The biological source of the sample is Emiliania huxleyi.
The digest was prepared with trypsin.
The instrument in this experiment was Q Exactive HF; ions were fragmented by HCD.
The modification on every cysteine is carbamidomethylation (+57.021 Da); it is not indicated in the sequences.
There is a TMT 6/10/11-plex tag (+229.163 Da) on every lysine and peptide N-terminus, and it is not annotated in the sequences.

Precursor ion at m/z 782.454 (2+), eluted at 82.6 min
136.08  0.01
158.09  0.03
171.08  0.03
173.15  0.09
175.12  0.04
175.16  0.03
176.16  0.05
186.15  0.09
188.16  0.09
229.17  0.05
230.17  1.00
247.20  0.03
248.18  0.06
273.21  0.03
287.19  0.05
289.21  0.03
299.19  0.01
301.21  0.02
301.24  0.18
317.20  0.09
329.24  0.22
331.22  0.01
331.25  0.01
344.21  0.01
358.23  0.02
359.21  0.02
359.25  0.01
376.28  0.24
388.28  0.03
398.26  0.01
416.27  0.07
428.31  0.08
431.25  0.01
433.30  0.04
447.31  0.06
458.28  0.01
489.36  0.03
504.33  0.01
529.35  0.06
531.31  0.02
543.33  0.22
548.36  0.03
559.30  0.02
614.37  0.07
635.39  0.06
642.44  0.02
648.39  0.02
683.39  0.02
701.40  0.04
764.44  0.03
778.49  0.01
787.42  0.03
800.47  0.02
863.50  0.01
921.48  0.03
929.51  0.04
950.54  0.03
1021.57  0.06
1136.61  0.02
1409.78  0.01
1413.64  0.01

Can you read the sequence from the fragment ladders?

Neutral precursor mass: 1562.893 Da, from m/z 782.454 at charge 2+.

Reading the y ions from the C-terminus, with water plus a proton (19.018) as the start:
y1 376.28: +357.26 = K(+229.16)
y2 447.31: +71.03 = A
y3 548.36: +101.05 = T
y4 635.39: +87.03 = S
y5 764.44: +129.05 = E
y6 863.50: +99.06 = V
y7 950.54: +87.04 = S
y8 1021.57: +71.03 = A
y9 1136.61: +115.04 = D
From the final y ion to the full peptide (MH+): 427.29 = a gap consistent with V + V, after taking off the terminal +229.16

Beginning at a proton (1.007), read the b ions from the N-terminus:
b1 329.24: +328.23 = V with the terminal +229.16
b2 428.31: +99.07 = V
b3 543.33: +115.02 = D
b4 614.37: +71.04 = A
b5 701.40: +87.03 = S
b6 800.47: +99.07 = V
b7 929.51: +129.04 = E

Spectrum assigned to VVDASVESTAK (calc. 1562.892 Da).

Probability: 99%
Annotation:
y(1)	376.28
y(2)	447.31
y(3)	548.36
y(4)	635.39
y(5)	764.44
y(6)	863.50
y(7)	950.54
y(8)	1021.57
y(9)	1136.61
b(1)	329.24
b(2)	428.31
b(3)	543.33
b(4)	614.37
b(5)	701.40
b(6)	800.47
b(7)	929.51
y(1)-17	359.25
b(5)-18	683.39
a(1)	301.24
tag ion	230.17